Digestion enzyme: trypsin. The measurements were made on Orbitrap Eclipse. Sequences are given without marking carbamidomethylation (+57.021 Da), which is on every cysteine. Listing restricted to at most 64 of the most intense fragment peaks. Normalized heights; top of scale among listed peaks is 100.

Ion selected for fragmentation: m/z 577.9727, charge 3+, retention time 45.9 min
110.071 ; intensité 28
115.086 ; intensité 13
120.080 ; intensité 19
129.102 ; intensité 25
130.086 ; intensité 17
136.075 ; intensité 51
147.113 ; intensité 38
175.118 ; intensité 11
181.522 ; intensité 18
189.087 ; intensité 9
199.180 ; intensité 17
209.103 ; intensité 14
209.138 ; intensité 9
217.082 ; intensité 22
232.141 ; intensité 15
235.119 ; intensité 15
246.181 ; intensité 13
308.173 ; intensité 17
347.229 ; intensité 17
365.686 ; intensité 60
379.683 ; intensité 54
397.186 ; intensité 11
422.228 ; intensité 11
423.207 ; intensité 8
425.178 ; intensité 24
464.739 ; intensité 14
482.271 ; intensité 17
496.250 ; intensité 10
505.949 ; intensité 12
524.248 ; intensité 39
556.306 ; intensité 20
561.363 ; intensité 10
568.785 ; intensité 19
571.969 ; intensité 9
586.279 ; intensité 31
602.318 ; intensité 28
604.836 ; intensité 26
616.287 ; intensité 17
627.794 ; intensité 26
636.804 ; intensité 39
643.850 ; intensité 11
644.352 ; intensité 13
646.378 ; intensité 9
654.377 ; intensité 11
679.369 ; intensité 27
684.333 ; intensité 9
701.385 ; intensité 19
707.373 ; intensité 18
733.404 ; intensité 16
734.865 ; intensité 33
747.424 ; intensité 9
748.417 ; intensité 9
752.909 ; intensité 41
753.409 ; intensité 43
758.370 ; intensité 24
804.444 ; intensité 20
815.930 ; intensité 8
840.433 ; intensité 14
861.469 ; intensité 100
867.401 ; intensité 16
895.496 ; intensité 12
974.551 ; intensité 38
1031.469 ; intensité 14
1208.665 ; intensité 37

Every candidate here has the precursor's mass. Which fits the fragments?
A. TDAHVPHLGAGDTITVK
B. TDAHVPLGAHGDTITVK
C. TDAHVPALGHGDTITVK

TDAHVPHLGAGDTITVK, candidate A. Tally of matched b and y ions: 21 for A, 15 for B and 15 for C.

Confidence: 0.99
Fragment annotation: 110.071 = imm. H; 129.102 = y1-H2O; 130.086 = y1-NH3; 147.113 = y1; 189.087 = a2; 209.103 = int. AH; 217.082 = b2; 235.119 = int. PH; 246.181 = y2; 308.173 = int. AHV; 347.229 = y3; 379.683 = b7²⁺; 397.186 = a4; 422.228 = y9-H2O²⁺; 425.178 = b4; 464.739 = b9²⁺; 482.271 = y14³⁺; 496.250 = a5; 505.949 = y15³⁺; 524.248 = b5; 556.306 = y11²⁺; 561.363 = y5; 571.969 = parent-H2O³⁺; 586.279 = b12²⁺; 604.836 = y12²⁺; 627.794 = b13-H2O²⁺; 636.804 = b13²⁺; 654.377 = y13²⁺; 684.333 = b14-H2O²⁺; 733.404 = y7; 734.865 = b15-H2O²⁺; 758.370 = b7; 804.444 = y8; 815.930 = y16²⁺; 861.469 = y9; 974.551 = y10; 1208.665 = y12